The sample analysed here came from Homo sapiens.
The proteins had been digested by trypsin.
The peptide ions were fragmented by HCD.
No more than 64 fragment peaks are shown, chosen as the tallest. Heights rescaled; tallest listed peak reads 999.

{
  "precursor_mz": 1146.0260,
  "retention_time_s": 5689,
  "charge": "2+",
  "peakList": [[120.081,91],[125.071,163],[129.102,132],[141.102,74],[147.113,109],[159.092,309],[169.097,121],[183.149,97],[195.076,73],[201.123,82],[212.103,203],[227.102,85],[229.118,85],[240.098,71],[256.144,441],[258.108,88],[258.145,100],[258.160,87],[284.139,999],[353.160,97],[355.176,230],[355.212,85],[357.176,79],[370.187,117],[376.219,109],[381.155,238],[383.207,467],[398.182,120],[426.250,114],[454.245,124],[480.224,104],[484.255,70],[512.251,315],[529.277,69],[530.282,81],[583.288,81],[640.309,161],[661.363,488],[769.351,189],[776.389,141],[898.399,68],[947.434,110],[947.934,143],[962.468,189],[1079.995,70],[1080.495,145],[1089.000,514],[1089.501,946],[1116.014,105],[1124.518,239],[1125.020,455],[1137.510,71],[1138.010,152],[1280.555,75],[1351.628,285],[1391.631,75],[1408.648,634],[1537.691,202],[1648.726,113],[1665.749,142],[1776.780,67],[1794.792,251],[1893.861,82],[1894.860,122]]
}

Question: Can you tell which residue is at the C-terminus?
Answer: Residue: lysine (K).

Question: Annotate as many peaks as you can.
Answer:
129.102,y1-H2O
147.113,y1
159.092,Imm-W
212.103,b2
258.145,y2-NH3
357.176,VEQ internal
370.187,a3
376.219,y3
383.207,PWV internal
398.182,b3
512.251,PWVE internal
640.309,PWVEQ internal
661.363,y5
769.351,y12(2+)
776.389,y6
947.434,y15(2+)
947.934,y15(2+) iso1
962.468,y7
1079.995,y17-H2O(2+)
1080.495,y17-NH3(2+)
1089.000,y17(2+)
1089.501,y17(2+) iso1
1137.510,precursor-NH3(2+)
1138.010,precursor-NH3(2+) iso1
1351.628,y10
1391.631,y11-NH3
1408.648,y11
1537.691,y12
1648.726,y13-NH3
1665.749,y13
1776.780,y14-H2O
1794.792,y14
1893.861,y15
1894.860,y15 iso1

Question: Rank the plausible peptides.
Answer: [Carbamyl]-APWVEQEGPEYWDRETQK
Conf.: near certain

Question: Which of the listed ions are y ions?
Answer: y1, y3, y5, y6, y7, y10, y11, y12, y13, y14, y15 and y17.